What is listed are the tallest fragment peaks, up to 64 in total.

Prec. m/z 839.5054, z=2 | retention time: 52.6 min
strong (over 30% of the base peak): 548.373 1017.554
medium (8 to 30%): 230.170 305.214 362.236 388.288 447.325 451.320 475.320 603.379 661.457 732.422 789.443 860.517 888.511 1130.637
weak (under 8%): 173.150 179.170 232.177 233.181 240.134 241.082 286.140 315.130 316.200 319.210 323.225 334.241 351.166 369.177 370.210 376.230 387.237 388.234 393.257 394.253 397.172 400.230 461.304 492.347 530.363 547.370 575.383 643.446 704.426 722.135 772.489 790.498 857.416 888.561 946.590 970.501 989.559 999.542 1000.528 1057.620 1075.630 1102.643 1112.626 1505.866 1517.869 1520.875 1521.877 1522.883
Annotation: y1+ 451.320 | y2+ 548.373 | y3+ 661.457 | y4+ 790.498 | y6+ 946.590 | y7+ 1075.630 | b1+ 362.236 | b2+ 475.320 | b3+ 603.379 | b4+ 732.422 | b5+ 789.443 | b6+ 888.511 | b7+ 1017.554 | b8+ 1130.637 | y2-H2O+ 530.363 | y3-H2O+ 643.446 | y4-H2O+ 772.489 | y7-H2O+ 1057.620 | b7-H2O+ 999.542 | b7-NH3+ 1000.528 | b8-H2O+ 1112.626 | a1+ 334.241 | a2+ 447.325 | a3+ 575.383 | a4+ 704.426 | a6+ 860.517 | a7+ 989.559 | a8+ 1102.643 | int EGV 286.140 | int QEG 315.130 | whole tag 305.214
Best candidate: (tmtpro)-GLQEGVELPK(tmtpro)
Confidence in the match: 99%
Competing matches: none close
Modified residues: a TMTpro tag on the N-terminus and a TMTpro tag on K10
Calculated mass: 1676.9958 Da
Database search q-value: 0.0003
Protein's organism: Rattus norvegicus
Measured neutral mass: 1676.996 Da

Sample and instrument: The sample material stems from Rattus norvegicus. Sample conditions: material: whole brain. Digestion was done with trypsin. Spectra were recorded on Orbitrap Fusion using HCD fragmentation.